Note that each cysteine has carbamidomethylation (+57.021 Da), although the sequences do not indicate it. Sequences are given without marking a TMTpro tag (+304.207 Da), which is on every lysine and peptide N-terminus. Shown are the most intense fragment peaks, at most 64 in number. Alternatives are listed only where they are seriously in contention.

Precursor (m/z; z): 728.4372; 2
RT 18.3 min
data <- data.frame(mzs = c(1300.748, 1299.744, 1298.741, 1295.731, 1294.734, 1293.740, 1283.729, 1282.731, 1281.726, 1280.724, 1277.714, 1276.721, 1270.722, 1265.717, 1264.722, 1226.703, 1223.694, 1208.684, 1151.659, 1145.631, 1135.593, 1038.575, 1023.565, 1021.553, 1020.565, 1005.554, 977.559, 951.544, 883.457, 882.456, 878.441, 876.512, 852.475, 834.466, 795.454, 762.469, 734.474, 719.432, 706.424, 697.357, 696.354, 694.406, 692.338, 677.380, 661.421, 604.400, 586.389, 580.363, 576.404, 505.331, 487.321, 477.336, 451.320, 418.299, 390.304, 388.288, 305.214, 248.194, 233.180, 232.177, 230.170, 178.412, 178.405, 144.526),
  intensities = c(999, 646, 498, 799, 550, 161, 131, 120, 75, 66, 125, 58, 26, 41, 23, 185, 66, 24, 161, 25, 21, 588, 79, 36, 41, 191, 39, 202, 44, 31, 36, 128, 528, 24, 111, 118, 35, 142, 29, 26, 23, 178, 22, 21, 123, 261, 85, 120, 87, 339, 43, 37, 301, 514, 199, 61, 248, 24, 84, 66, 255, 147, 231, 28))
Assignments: 451.320 (y1 +K), 580.363 (y2 +E), 694.406 (y3 +N), 795.454 (y4 +T), 852.475 (y5 +G), 951.544 (y6 +V), 1038.575 (y7 +S), 418.299 (b1 +L), 505.331 (b2 +S), 604.400 (b3 +V), 661.421 (b4 +G), 762.469 (b5 +T), 876.512 (b6 +N), 1005.554 (b7 +E), 677.380 (y3-17), 834.466 (y5-18), 1020.565 (y7-18), 1021.553 (y7-17), 487.321 (b2-18), 586.389 (b3-18), 390.304 (a1), 477.336 (a2), 576.404 (a3), 734.474 (a5), 977.559 (a7), 719.432 (prec-18^2+), 305.214 (intact tag)
Potential peptides:
- LSVGTNEK [99%]
Chemical formula: C51[13C]14H112N12[15N]4O20 | Calculated monoisotopic mass: 1454.8590 Da | Mass error: +0.6 ppm | Bonds covered: 7 of 7 | From protein: Replication factor C subunit 5 (RFC5, P40937) | Position in protein: 312-319

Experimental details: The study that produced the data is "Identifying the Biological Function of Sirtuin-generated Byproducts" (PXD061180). The sample material stems from Homo sapiens. Conditions of this sample: strain: HCT116; material: cell lysate; extract: soluble fraction after 48-58 °C heat gradient; multiplexed treatments: water control, O-acetyl-ADP-ribose, ADP-ribose, nicotinamide, NAD, AMP (1 mM each). Peptides were produced with trypsin as the protease. The spectra come from Orbitrap Fusion Lumos, and fragmentation was by HCD.